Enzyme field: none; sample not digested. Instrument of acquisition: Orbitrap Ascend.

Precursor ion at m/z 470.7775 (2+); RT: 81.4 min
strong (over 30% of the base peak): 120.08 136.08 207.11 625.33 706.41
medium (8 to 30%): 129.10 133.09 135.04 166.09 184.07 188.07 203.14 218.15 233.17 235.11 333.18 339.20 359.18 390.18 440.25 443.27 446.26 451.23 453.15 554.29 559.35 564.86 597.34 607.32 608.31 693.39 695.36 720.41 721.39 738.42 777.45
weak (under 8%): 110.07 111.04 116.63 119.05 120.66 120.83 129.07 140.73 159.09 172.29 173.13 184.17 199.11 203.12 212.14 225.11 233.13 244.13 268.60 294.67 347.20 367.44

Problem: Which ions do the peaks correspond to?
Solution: 203.14 = y2 | 199.11 = b2 | 440.25 = b4 | 554.29 = b5 | 625.33 = b6 | 738.42 = b7 | 607.32 = b6-H2O | 608.31 = b6-NH3 | 720.41 = b7-H2O | 721.39 = b7-NH3 | 597.34 = a6 | 339.20 = PQL internal

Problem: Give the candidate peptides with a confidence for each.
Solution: TPQLNAIIA - 99%

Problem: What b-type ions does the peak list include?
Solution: b2, b4, b5, b6 and b7.

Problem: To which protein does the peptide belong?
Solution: Formin-like protein 3 (FMNL3, Q8IVF7), residues 744 to 752.

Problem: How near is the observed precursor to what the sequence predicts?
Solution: Theoretical m/z = 470.7767, thus error = +1.6 ppm.